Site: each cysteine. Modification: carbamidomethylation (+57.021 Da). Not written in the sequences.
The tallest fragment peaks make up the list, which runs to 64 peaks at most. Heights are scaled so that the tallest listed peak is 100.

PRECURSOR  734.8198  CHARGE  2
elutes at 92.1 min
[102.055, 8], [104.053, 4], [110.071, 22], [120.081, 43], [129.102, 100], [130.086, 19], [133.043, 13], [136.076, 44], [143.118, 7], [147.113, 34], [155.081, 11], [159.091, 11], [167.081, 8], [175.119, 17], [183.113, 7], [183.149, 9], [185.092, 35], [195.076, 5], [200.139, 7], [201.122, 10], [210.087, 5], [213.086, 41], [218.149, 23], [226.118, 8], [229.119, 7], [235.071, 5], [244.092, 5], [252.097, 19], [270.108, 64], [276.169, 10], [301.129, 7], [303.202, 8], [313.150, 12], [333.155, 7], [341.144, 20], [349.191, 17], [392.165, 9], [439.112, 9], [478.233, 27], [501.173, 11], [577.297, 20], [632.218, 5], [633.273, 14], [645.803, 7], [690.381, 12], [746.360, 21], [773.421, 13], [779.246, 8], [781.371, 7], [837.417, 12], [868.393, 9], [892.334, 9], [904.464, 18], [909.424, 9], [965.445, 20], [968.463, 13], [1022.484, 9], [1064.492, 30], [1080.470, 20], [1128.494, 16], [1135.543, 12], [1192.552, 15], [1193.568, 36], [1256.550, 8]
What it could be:
* DPGACMM(+15.99)LVEMAK (99%)
Calculated mass: 1467.6230 Da
Intensity explained: 65%
Bonds covered: 11 of 12
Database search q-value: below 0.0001
Residues the ladder does not order: D1-P2
Ions assigned: 147.11 -> y1, 218.15 -> y2, 349.19 -> y3, 478.23 -> y4, 577.30 -> y5, 690.38 -> y6, 837.42 -> y7, 968.46 -> y8, 1128.49 -> y9, 1256.55 -> y11, 213.09 -> b2, 270.11 -> b3, 341.14 -> b4, 501.17 -> b5, 632.22 -> b6, 779.25 -> b7, 892.33 -> b8, 129.10 -> y1-18, 130.09 -> y1-17, 200.14 -> y2-18, 201.12 -> y2-17, 773.42 -> y7-64, 904.46 -> y8-64, 1064.49 -> y9-64, 1192.55 -> y11-64, 195.08 -> b2-18, 252.10 -> b3-18, 185.09 -> a2, 313.15 -> a4, 155.08 -> internal PG, 226.12 -> internal PGA, 229.12 -> internal VE, 392.17 -> internal MM(+15.99)L, 439.11 -> internal CMM(+15.99), 102.06 -> imm. E, 104.05 -> imm. M, 133.04 -> imm. C(cam)

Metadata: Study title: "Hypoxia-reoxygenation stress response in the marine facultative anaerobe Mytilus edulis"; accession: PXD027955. The biological source of the sample is Mytilus edulis. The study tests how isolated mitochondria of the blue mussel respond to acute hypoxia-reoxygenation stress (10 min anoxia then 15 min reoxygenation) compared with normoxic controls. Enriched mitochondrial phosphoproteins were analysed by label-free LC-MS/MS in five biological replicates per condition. Sample conditions: material: digestive gland mitochondria; extract: phosphoprotein enrichment; treatment: hypoxia-reoxygenation (10 min anoxia, 15 min reoxygenation). The digestion used trypsin. Source instrument: Q Exactive.